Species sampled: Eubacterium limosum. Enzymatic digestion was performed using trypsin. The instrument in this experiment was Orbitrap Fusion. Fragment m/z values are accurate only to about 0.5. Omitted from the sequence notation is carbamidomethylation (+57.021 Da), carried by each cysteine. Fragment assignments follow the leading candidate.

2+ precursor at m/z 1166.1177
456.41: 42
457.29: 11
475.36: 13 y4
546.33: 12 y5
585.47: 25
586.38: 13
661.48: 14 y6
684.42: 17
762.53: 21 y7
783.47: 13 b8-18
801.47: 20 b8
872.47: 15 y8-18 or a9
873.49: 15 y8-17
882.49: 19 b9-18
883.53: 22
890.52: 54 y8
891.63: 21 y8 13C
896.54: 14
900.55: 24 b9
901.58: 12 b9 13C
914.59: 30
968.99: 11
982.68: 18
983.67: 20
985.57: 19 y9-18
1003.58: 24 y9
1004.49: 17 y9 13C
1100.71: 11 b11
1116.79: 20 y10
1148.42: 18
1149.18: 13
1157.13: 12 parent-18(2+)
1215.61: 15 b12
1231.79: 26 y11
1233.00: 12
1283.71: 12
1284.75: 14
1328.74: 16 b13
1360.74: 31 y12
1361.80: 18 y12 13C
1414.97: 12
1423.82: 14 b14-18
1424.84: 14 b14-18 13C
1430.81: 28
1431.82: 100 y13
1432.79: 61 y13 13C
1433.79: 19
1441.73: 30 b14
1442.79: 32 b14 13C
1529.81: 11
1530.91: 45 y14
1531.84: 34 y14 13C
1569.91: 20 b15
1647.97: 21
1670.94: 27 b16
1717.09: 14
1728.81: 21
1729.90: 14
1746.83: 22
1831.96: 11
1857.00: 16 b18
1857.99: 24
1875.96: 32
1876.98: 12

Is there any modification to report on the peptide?
No.

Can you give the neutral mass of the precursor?
2330.221 Da, which is the difference m/z − 1.00728 multiplied by 2.

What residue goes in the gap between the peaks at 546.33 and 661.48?
The residue matching the gap of 115.15 is aspartate (D), residue mass 115.03.

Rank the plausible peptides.
SLVVDSSLVAEDLIQTDATINK - 99%

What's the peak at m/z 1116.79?
The peak at m/z 1116.79 is assigned to y10, which represents the last 10 residues (LIQTDATINK), charge 1+.